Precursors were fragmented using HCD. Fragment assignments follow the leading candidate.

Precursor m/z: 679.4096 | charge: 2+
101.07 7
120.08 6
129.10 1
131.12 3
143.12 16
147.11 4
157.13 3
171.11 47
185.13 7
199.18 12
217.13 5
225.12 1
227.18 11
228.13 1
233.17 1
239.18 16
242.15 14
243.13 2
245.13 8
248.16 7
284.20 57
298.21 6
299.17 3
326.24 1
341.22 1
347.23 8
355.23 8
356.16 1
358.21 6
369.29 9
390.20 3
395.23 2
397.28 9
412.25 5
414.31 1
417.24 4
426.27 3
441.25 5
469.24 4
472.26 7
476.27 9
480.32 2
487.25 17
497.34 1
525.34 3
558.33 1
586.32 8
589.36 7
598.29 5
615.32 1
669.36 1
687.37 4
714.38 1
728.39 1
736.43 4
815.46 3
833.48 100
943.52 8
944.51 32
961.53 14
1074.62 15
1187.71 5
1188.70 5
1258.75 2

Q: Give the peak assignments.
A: {"147.11": "y1", "248.16": "y2", "347.23": "y3", "476.27": "y4", "589.36": "y5", "833.48": "y7", "417.24": "y7 2+", "961.53": "y8", "1074.62": "y9", "1187.71": "y10", "1258.75": "y11", "171.11": "b2", "284.20": "b3", "397.28": "b4", "525.34": "b5", "129.10": "y1-H2O", "815.46": "y7-H2O", "943.52": "y8-H2O", "944.51": "y8-NH3", "472.26": "y8-H2O 2+", "143.12": "a2", "369.29": "a4", "497.34": "a5", "157.13": "int(AL-CO)", "185.13": "int(AL)", "199.18": "int(LL-CO)", "217.13": "int(PF-CO)", "225.12": "int(LE-H2O)", "227.18": "int(LL)", "242.15": "int(LQ)", "243.13": "int(LE)", "245.13": "int(PF)", "298.21": "int(ALL)", "355.23": "int(LLQ)", "358.21": "int(PFL)", "390.20": "int(FLE)", "426.27": "int(ALLQ)", "487.25": "int(PFLE)", "586.32": "int(PFLEV)", "687.37": "int(PFLEVT)", "101.07": "immonium Q", "120.08": "immonium F"}

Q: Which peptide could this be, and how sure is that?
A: VALLQPFLEVTK
Confidence in the match: 99%

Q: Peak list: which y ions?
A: y1, y2, y3, y4, y5, y7, y8, y9, y10 and y11.